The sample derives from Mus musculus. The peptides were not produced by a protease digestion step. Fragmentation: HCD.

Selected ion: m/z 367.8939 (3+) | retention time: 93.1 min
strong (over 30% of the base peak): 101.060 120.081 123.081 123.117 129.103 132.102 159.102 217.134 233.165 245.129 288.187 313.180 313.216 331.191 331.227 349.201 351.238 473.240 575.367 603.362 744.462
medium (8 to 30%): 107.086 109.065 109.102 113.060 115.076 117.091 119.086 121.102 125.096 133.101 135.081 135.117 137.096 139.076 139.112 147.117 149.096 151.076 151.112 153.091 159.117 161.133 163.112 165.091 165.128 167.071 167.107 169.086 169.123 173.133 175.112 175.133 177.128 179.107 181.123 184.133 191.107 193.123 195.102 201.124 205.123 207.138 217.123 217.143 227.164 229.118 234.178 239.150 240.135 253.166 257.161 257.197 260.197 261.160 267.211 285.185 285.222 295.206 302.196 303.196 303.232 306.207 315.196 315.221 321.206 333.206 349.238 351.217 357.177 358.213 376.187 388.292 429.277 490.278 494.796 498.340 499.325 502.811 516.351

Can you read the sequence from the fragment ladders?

Given a precursor m/z of 367.8939 and a charge of 3+, the neutral mass equals 1100.660 Da.

The y ions, taken from the C-terminus, build up from water plus a proton (19.018):
y1 132.102: +113.084 = L/I
y2 260.197: +128.095 = K
y3 388.292: +128.095 = K
y4 516.351: +128.059 = Q
y6 744.462: +228.111 = a gap consistent with D + L/I, or E + V, or M + P
Going from the last y ion to the whole peptide (MH+): 357.21 = an unassigned stretch

b ions in order from the N-terminus, measured from a proton (1.007):
b2 245.129: +244.122 = a gap consistent with F + P, or L/I + M
b3 358.213: +113.084 = L/I
b4 473.240: +115.027 = D

Across the two ladders, b 473.240 to the complement of y 516.351: 113.08 = L/I

These steps get as far as (244.122 Da)LDLQKKL, leaving the gaps open. Any L could be I.

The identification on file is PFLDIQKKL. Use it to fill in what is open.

PF accounts for the 244.122 gap (calc. 244.121).
Peptide mass: 1100.659 Da (calculated).

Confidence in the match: 99%
Interpreted peaks: immonium F at 120.081, a2 at 217.134, y1 at 132.102, b4 at 473.240, b2 at 245.129, y6 at 744.462, y2 at 260.197, y5(2+) at 315.221, y3 at 388.292, int. FLD at 376.187, y8(2+) at 502.811, y7(2+) at 429.277, y4-NH3 at 499.325, y4 at 516.351, b3 at 358.213, y4-H2O at 498.340, int. DIQ at 357.177